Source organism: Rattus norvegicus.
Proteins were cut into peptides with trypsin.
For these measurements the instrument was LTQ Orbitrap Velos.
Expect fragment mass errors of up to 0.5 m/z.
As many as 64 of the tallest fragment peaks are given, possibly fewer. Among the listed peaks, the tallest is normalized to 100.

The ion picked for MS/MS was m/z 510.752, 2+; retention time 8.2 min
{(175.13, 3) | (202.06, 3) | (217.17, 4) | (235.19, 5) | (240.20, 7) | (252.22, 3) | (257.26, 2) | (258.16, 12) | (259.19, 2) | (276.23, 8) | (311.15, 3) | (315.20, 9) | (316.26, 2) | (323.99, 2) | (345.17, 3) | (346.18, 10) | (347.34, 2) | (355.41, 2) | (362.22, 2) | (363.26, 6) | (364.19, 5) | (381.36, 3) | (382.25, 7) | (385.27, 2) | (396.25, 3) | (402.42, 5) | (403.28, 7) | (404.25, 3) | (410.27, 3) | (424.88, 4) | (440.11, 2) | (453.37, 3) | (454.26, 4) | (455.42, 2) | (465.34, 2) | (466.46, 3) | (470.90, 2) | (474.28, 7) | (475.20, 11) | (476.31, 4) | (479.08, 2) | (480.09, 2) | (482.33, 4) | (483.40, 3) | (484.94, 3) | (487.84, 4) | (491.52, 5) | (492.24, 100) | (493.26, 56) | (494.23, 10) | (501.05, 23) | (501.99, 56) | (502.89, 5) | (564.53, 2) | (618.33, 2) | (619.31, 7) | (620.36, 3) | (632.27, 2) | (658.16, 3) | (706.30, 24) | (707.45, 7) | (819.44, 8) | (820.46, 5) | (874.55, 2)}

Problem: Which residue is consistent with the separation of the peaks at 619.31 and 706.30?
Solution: Gap: 86.99 | Match: serine (S) | Residue mass: 87.03

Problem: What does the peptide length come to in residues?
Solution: 9 residues long.

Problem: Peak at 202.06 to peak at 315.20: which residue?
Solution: The gap is 113.14, which matches leucine or isoleucine (L/I), residue mass 113.08.

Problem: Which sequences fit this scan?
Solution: NSLSSEQQK
Confidence in the match: 0.99

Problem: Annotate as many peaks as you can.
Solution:
  501.99 parent-H2O++
  706.30 y6
  258.16 y2-NH3
  315.20 b3
  819.44 y7
  707.45 y6 isotope
  619.31 y5
  403.28 y3
  820.46 y7 isotope
  202.06 b2
  410.27 y7++
  620.36 y5 isotope
  874.55 b8
  618.33 b6
  257.26 y2-H2O